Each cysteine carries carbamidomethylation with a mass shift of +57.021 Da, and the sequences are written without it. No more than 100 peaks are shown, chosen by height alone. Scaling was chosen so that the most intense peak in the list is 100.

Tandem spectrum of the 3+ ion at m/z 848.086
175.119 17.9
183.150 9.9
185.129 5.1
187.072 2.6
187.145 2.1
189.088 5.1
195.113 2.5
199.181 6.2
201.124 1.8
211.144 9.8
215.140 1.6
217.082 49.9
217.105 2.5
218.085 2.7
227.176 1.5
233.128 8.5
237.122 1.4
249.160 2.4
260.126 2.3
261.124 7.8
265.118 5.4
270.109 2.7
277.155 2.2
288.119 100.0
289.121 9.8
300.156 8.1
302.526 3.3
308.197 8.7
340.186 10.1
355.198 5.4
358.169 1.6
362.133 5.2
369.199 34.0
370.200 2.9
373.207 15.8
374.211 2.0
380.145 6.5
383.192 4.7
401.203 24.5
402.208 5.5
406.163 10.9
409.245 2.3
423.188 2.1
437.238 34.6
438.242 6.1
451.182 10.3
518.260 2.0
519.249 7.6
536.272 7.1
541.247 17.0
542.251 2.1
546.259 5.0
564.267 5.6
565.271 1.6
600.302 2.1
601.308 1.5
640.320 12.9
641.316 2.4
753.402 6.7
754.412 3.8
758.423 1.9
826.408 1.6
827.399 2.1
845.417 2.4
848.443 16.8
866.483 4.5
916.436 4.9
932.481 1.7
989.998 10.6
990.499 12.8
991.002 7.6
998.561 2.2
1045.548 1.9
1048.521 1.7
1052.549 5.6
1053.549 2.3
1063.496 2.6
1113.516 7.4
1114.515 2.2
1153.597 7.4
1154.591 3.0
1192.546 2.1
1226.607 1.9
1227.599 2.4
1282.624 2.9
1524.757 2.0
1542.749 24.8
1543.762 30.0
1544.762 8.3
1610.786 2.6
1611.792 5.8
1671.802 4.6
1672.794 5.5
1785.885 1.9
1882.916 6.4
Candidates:
  TDALYPPIEPYETGELLVGDGHR, probability 99%
Modifications: none
Chemical formula: C114H172N28O38
Explained intensity: 82%
Order taken from the database: T1-D2, P6-I8, P10-E12, G14-E15, G19-D20, G21-H22
Fragment assignments:
175.119 → y1
183.150 → int. PI-CO
185.129 → int. AL
187.072 → int. DA
189.088 → a2
195.113 → int. PP
199.181 → int. LL-CO
211.144 → int. PI
217.082 → b2
218.085 → b2 isotope
227.176 → int. LL
233.128 → int. YP-CO
249.160 → int. LY-CO
260.126 → a3
261.124 → int. YP
270.109 → b3-H2O
277.155 → int. LY
288.119 → b3
289.121 → b3 isotope
300.156 → int. DAL
308.197 → int. PPI
340.186 → int. PIE
369.199 → y3
370.200 → y3 isotope
373.207 → a4
374.211 → a4 isotope
383.192 → b4-H2O
401.203 → b4
402.208 → b4 isotope
437.238 → int. PPIE
438.242 → int. PPIE isotope
451.182 → int. YETG
518.260 → y10-NH3++
536.272 → a5
541.247 → y5
542.251 → y5 isotope
546.259 → b5-H2O
564.267 → b5
565.271 → b5 isotope
600.302 → int. PIEPY
601.308 → int. PIEPY isotope
640.320 → y6
753.402 → y7
754.412 → y7 isotope
827.399 → y15-H2O++
866.483 → y8
989.998 → y18++
990.499 → y18++ isotope
991.002 → y18++ 2nd isotope
1052.549 → y10
1053.549 → y10 isotope
1153.597 → y11
1154.591 → y11 isotope
1524.757 → y14-H2O
1542.749 → y14
1543.762 → y14 isotope
1544.762 → y14 2nd isotope
1671.802 → y15
1672.794 → y15 isotope

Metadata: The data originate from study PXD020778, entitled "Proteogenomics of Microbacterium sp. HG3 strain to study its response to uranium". Sample origin: Microbacterium sp. Sample details: strain: HG3. Digestion protease: trypsin. Acquisition was done on Q Exactive HF.